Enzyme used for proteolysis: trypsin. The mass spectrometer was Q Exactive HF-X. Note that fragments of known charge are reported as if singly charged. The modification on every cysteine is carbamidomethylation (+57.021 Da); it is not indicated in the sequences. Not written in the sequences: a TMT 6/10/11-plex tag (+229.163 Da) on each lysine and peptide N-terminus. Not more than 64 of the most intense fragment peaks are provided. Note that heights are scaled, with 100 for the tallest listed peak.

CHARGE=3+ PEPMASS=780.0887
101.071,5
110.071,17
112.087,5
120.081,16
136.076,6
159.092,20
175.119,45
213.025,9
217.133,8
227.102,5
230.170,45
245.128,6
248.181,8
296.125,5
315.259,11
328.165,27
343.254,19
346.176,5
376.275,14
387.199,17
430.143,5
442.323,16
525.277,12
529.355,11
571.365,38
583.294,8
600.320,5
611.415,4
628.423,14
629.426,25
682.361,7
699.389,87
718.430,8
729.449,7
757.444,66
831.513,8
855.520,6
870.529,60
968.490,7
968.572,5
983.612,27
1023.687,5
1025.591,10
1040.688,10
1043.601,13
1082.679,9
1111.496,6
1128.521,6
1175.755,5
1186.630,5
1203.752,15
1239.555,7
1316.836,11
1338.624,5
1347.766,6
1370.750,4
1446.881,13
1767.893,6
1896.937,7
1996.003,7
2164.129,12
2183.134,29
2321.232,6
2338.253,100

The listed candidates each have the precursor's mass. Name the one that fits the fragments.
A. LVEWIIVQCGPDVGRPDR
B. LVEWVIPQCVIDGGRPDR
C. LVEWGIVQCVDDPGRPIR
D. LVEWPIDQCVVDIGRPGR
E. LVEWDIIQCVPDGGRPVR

A fits best.

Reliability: 0.99
Annotated peaks:
m/z 175.12: y1
m/z 387.20: y3
m/z 600.32: y5
m/z 699.39: y6
m/z 968.49: y9
m/z 1128.52: y10
m/z 1767.89: y15
m/z 1896.94: y16
m/z 1996.00: y17
m/z 343.25: b1
m/z 442.32: b2
m/z 571.37: b3
m/z 757.44: b4
m/z 870.53: b5
m/z 983.61: b6
m/z 1082.68: b7
m/z 2164.13: b17
m/z 583.29: y5-NH3
m/z 682.36: y6-NH3
m/z 1111.50: y10-NH3
m/z 1239.56: y11-NH3
m/z 1338.62: y12-NH3
m/z 315.26: a1
m/z 729.45: a4
m/z 2338.25: parent
m/z 525.28: int. PDVGR
m/z 101.07: imm(Q)
m/z 112.09: imm(R-NH3)
m/z 159.09: imm(W)
m/z 230.17: cleaved tag